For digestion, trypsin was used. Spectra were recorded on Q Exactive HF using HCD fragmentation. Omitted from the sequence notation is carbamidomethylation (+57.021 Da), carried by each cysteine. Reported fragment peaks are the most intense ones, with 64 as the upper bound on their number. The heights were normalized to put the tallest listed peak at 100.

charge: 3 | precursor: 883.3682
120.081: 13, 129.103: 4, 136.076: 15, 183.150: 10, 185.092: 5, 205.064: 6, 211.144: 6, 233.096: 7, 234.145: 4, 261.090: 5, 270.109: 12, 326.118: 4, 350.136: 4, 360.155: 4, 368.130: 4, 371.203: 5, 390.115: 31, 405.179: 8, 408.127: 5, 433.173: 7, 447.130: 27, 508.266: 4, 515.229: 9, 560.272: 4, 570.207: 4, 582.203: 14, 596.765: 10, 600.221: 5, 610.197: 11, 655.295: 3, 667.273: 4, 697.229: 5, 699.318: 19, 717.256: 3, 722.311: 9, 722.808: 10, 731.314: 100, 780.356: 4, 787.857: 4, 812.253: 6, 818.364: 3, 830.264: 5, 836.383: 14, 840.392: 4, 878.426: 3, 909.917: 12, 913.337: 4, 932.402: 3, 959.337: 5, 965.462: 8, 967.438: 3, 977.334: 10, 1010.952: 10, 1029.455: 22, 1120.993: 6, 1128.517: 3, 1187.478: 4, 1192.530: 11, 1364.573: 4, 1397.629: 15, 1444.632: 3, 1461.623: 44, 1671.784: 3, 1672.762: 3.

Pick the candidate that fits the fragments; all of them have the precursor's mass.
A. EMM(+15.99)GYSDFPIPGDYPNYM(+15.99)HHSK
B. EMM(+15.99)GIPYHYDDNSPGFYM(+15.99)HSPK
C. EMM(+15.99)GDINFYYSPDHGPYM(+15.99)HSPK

Answer A: EMM(+15.99)GYSDFPIPGDYPNYM(+15.99)HHSK.

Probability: 95%
Assignments: 234.145 y2+; 371.203 y3+; 508.266 y4+; 655.295 y5+; 818.364 y6+; 932.402 y7+; 1029.455 y8+; 515.229 y8++; 1192.530 y9+; 596.765 y9++; 1364.573 y11+; 1461.623 y12+; 731.314 y12++; 787.857 y13++; 1671.784 y14+; 836.383 y14++; 909.917 y15++; 967.438 y16++; 1010.952 y17++; 1120.993 y19++; 261.090 b2+; 408.127 b3+; 830.264 b7+; 977.334 b8+; 1187.478 b10+; 129.103 y1-H2O+; 965.462 y8-CH4SO+; 1128.517 y9-CH4SO+; 1397.629 y12-CH4SO+; 699.318 y12-CH4SO++; 722.311 y12-H2O++; 722.808 y12-NH3++; 390.115 b3-H2O+; 447.130 b4-H2O+; 610.197 b5-H2O+; 697.229 b6-H2O+; 812.253 b7-H2O+; 913.337 b8-CH4SO+; 959.337 b8-H2O+; 233.096 a2+; 183.150 int. PI-CO; 205.064 int. M(+15.99)G; 211.144 int. PI; 270.109 int. PGD; 350.136 int. SDF; 360.155 int. DFP; 368.130 int. M(+15.99)GY; 433.173 int. PGDY; 120.081 F immonium; 136.076 Y immonium